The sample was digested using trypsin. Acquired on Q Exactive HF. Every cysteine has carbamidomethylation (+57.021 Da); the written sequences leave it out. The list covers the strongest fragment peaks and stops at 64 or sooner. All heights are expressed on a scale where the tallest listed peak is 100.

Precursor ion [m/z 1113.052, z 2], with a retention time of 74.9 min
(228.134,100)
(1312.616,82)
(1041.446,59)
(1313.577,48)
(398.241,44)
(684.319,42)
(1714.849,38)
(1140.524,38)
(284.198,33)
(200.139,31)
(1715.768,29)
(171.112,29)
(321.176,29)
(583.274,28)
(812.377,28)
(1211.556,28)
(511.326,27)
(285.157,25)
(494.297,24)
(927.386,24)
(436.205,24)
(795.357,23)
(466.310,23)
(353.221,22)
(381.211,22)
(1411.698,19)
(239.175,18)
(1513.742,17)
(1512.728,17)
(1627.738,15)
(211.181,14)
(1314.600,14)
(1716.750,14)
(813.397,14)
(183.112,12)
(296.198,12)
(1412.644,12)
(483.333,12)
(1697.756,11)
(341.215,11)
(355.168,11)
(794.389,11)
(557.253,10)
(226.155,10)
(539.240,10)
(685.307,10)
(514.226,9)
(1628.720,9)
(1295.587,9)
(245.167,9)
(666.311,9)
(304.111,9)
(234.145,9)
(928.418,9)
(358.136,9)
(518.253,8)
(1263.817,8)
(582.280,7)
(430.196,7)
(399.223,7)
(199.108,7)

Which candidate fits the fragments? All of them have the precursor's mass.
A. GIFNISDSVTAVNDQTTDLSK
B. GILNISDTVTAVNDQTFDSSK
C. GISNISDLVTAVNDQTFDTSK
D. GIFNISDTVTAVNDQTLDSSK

Answer: B

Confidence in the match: 0.99
Interpreted peaks:
* 234.145 = y2 +SK
* 321.176 = y3 +S
* 436.205 = y4 +D
* 583.274 = y5 +F
* 684.319 = y6 +T
* 812.377 = y7 +Q
* 1041.446 = y9 +ND
* 1140.524 = y10 +V
* 1211.556 = y11 +A
* 1312.616 = y12 +T
* 1411.698 = y13 +V
* 1512.728 = y14 +T
* 1627.738 = y15 +D
* 171.112 = b2 +GI
* 284.198 = b3 +L
* 398.241 = b4 +N
* 511.326 = b5 +I
* 666.311 = y6-18
* 795.357 = y7-17
* 1295.587 = y12-17
* 1697.756 = y16-17
* 381.211 = b4-17
* 494.297 = b5-17
* 483.333 = a5
* 200.139 = LN-28 internal
* 228.134 = LN internal
* 285.157 = AVN internal
* 358.136 = NDQ internal
* 430.196 = NISD internal
* 1513.742 = y14 iso1